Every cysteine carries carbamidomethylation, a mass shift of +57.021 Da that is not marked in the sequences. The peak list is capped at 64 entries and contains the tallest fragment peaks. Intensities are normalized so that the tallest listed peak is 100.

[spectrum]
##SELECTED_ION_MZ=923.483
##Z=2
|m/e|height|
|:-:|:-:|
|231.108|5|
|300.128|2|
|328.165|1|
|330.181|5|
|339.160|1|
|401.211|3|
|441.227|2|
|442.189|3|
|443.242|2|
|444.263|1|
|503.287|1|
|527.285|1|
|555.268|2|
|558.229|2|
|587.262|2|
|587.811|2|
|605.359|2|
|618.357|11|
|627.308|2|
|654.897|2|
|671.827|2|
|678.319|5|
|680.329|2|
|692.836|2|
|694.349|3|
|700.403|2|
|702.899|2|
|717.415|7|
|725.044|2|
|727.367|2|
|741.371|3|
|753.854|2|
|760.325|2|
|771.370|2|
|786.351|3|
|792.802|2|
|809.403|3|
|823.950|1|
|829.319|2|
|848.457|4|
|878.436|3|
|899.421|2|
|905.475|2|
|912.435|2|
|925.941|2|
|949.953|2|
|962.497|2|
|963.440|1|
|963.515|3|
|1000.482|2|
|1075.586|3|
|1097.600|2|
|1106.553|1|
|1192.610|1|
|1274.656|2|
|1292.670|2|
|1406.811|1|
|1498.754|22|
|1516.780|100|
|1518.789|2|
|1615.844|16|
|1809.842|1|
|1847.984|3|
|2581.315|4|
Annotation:
618.357  y5
717.415  y6
848.457  y7
962.497  y8
1075.586  y9
1516.780  y13
1615.844  y14
330.181  b3
771.370  b7
700.403  y6-NH3
1274.656  y11-NH3
1498.754  y13-H2O
442.189  internal-PQTD
Likeliest peptide: MVVPQTDLNMVTQLTR (good, 90%)
Mods: none; Elemental formula: C78H136N22O25S2; Share of listed intensity explained: 62%; Bond coverage: 7 of 15; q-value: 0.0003; Measured neutral mass: 1844.951 Da

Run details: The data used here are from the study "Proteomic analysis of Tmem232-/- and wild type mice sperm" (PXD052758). The origin of the sample is Mus musculus. The sample: material: sperm from caudal epididymis; time: 8 weeks old; multiplexed genotypes: Tmem232 knockout and wild type. Cleaved with trypsin. MS instrument: timsTOF Pro. Multiply charged fragments may be listed at their singly charged m/z, since the data were charge-deconvoluted.